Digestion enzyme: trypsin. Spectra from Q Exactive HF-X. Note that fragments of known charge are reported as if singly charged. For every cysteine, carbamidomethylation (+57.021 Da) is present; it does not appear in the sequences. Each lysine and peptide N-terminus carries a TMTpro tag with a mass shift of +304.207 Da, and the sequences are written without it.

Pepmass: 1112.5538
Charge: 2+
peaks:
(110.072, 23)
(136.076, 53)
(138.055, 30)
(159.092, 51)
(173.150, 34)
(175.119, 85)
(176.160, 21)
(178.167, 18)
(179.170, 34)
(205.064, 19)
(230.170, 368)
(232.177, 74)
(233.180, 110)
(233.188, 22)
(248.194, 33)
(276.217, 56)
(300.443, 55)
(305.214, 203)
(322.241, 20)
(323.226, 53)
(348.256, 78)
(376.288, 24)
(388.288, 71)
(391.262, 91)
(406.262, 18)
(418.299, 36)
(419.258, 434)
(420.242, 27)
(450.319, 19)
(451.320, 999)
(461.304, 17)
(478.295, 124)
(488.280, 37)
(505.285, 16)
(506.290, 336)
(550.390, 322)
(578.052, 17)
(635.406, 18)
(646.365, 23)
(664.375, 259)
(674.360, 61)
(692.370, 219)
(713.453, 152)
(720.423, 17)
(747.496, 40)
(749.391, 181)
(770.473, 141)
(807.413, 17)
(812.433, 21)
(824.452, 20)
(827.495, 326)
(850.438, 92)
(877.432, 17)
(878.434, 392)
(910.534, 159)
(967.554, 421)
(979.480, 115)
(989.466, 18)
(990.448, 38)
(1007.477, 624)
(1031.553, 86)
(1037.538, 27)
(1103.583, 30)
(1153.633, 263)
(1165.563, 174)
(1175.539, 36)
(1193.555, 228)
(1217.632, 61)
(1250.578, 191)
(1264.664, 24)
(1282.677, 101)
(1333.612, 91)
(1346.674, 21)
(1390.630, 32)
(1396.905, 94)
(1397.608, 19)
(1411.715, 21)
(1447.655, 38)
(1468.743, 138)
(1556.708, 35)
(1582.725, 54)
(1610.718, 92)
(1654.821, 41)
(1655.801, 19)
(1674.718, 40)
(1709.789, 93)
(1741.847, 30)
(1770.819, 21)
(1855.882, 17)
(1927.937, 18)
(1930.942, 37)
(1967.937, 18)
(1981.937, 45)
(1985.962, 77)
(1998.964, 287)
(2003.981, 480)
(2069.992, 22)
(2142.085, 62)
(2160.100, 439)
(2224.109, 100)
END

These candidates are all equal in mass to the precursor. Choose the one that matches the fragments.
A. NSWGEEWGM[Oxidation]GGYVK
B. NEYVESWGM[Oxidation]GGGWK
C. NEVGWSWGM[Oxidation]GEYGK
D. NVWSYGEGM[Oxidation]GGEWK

Option A, NSWGEEWGM[Oxidation]GGYVK.

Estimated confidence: 99%
Fragment annotation:
- y1+, 451.320
- b6+, 1007.477
- b1+, 419.258
- y7-CH4SO+, 967.554
- b5+, 878.434
- b2+, 506.290
- y5+, 827.495
- y2+, 550.390
- y8-CH4SO+, 1153.633
- a3+, 664.375
- b7+, 1193.555
- b3+, 692.370
- whole tag, 305.214
- b8+, 1250.578
- b4+, 749.391
- a7+, 1165.563
- y6-CH4SO+, 910.534
- y3+, 713.453
- y4+, 770.473
- y11-CH4SO+, 1468.743
- a2+, 478.295
- a6+, 979.480
- y9-CH4SO+, 1282.677
- precursor+, 2224.109
- b13-CH4SO+, 1709.789
- b12-CH4SO+, 1610.718
- a5+, 850.438
- a1+, 391.262
- b9-CH4SO+, 1333.612
- y7+, 1031.553
- b3-H2O+, 674.360
- y8+, 1217.632
- immonium Y, 136.076
- immonium W, 159.092
- y12-CH4SO+, 1654.821
- b12+, 1674.718
- b6-NH3+, 990.448
- b11-CH4SO+, 1447.655
- b2-H2O+, 488.280
- b7-H2O+, 1175.539
- b10-CH4SO+, 1390.630
- y13-CH4SO+, 1741.847
- y10-CH4SO+, 1411.715
- y9+, 1346.674
- b9+, 1397.608
- int GM[Oxidation], 205.064
- b6-H2O+, 989.466